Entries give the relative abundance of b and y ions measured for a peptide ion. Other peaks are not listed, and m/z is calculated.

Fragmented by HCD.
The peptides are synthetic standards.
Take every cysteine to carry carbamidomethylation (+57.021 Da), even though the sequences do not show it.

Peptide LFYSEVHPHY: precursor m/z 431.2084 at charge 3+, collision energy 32
#1 182.081|13 "y1"
#2 261.160|11 "b2"
#3 277.130|2 "y4(2+)"
#4 319.140|38 "y2"
#5 326.664|4 "y5(2+)"
#6 391.185|3 "y6(2+)"
#7 416.193|100 "y3"
#8 434.701|16 "y7(2+)"
#9 516.233|11 "y8(2+)"
#10 553.252|12 "y4"
#11 652.320|18 "y5"
#12 781.363|21 "y6"
#13 868.395|78 "y7"
#14 1031.458|11 "y8"

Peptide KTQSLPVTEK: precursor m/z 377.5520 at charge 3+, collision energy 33
#1 147.113|67 "y1"
#2 223.124|1 "b4(2+)"
#3 230.150|5 "b2"
#4 276.155|18 "y2"
#5 287.166|27 "y5(2+)"
#6 358.208|12 "b3"
#7 377.203|100 "y3"
#8 445.241|44 "b4"
#9 476.271|31 "y4"
#10 558.325|13 "b5"
#11 573.324|66 "y5"

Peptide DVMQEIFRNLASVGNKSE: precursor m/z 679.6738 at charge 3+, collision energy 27
#1 148.060|22 "y1"
#2 215.103|55 "b2"
#3 235.092|7 "y2"
#4 317.164|3 "y6(2+)"
#5 346.143|15 "b3"
#6 360.680|5 "y7(2+)"
#7 363.187|9 "y3"
#8 396.198|4 "y8(2+)"
#9 474.202|10 "b4"
#10 477.230|9 "y4"
#11 510.253|18 "b8(2+)"
#12 534.252|88 "y5"
#13 567.274|57 "b9(2+)"
#14 587.812|18 "y11(2+)"
#15 603.244|14 "b5"
#16 623.816|51 "b10(2+)"
#17 633.320|32 "y6"
#18 659.335|11 "b11(2+)"
#19 661.347|35 "y12(2+)"
#20 702.851|7 "b12(2+)"
#21 716.328|7 "b6"
#22 717.889|33 "y13(2+)"
#23 720.352|100 "y7"
#24 782.410|52 "y14(2+)"
#25 791.389|64 "y8"
#26 837.917|21 "b15(2+)"
#27 846.439|57 "y15(2+)"
#28 863.397|4 "b7"
#29 904.473|6 "y9"
#30 911.959|70 "y16(2+)"
#31 945.481|7 "b17(2+)"
#32 1018.516|5 "y10"
#33 1019.498|7 "b8"
#34 1133.541|23 "b9"
#35 1246.625|5 "b10"
#36 1317.662|5 "b11"

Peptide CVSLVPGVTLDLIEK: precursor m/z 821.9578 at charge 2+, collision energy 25
#1 260.106|10 "b2"
#2 347.138|6 "b3"
#3 460.222|15 "b4"
#4 542.816|2 "y10(2+)"
#5 559.291|23 "b5"
#6 730.435|2 "y6"
#7 812.433|3 "b8"
#8 831.482|3 "y7"
#9 987.572|2 "y9"
#10 1084.625|100 "y10"
#11 1183.693|8 "y11"
#12 1296.777|2 "y12"
#13 1383.809|11 "y13"

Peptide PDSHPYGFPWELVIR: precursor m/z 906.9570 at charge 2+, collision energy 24
#1 175.119|15 "y1"
#2 437.178|77 "b4"
#3 688.872|20 "y11(2+)"
#4 697.294|9 "b6"
#5 757.401|16 "y12(2+)"
#6 800.917|100 "y13(2+)"
#7 901.384|25 "b8"
#8 912.530|32 "y7"
#9 1059.599|5 "y8"
#10 1116.620|19 "y9"
#11 1279.683|5 "y10"
#12 1376.736|82 "y11"

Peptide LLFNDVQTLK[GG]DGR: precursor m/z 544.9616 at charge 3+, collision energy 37
#1 175.119|11 "y1"
#2 227.175|40 "b2"
#3 232.140|59 "y2"
#4 347.167|36 "y3"
#5 351.698|3 "y5(2+)"
#6 374.244|4 "b3"
#7 466.251|1 "y7(2+)"
#8 488.287|2 "b4"
#9 573.299|5 "y9(2+)"
#10 589.305|63 "y4"
#11 603.314|8 "b5"
#12 702.389|46 "y5"
#13 803.437|100 "y6"
#14 931.488|88 "b8"
#15 1030.564|25 "y8"
#16 1145.591|24 "y9"
#17 1259.634|11 "y10"

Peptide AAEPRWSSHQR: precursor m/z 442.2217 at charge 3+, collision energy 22
#1 143.081|22 "b2"
#2 220.622|2 "y3(2+)"
#3 272.124|5 "b3"
#4 303.178|2 "y2"
#5 440.236|2 "y3"
#6 527.268|100 "y4"
#7 591.792|73 "y9(2+)"
#8 627.310|40 "y10(2+)"

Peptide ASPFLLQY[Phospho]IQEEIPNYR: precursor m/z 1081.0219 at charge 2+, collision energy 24
#1 175.119|2 "y1"
#2 338.182|1 "y2"
#3 403.198|5 "b4"
#4 452.225|1 "y3"
#5 516.282|11 "b5"
#6 549.278|100 "y4"
#7 629.366|13 "b6"
#8 662.362|14 "y5"
#9 757.424|6 "b7"
#10 791.405|11 "y6"
#11 823.385|3 "y12(2+)"
#12 879.927|1 "y13(2+)"
#13 920.447|12 "y7"
#14 1000.454|9 "b8"
#15 1001.987|44 "y15(2+)"
#16 1048.506|16 "y8"
#17 1113.538|9 "b9"
#18 1161.590|12 "y9"
#19 1241.597|7 "b10"
#20 1370.639|6 "b11"
#21 1404.620|13 "y10"
#22 1499.682|12 "b12"
#23 1532.678|9 "y11"
#24 1612.766|17 "b13"
#25 1645.762|11 "y12"

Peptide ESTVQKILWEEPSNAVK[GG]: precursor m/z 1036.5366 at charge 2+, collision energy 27
#1 261.156|100 "y1"
#2 318.130|6 "b3"
#3 360.224|52 "y2"
#4 417.198|7 "b4"
#5 431.261|19 "y3"
#6 545.257|7 "b5"
#7 632.336|3 "y5"
#8 673.352|9 "b6"
#9 729.389|86 "y6"
#10 786.436|45 "b7"
#11 821.410|3 "b14(2+)"
#12 828.441|4 "y13(2+)"
#13 856.928|18 "b15(2+)"
#14 858.432|21 "y7"
#15 899.520|46 "b8"
#16 928.499|7 "y15(2+)"
#17 987.474|21 "y8"
#18 1085.599|19 "b9"
#19 1173.553|29 "y9"
#20 1214.642|21 "b10"
#21 1286.638|18 "y10"
#22 1343.684|31 "b11"
#23 1399.722|6 "y11"
#24 1527.769|9 "b13"
#25 1641.812|3 "b14"
#26 1712.849|6 "b15"
#27 1811.917|8 "b16"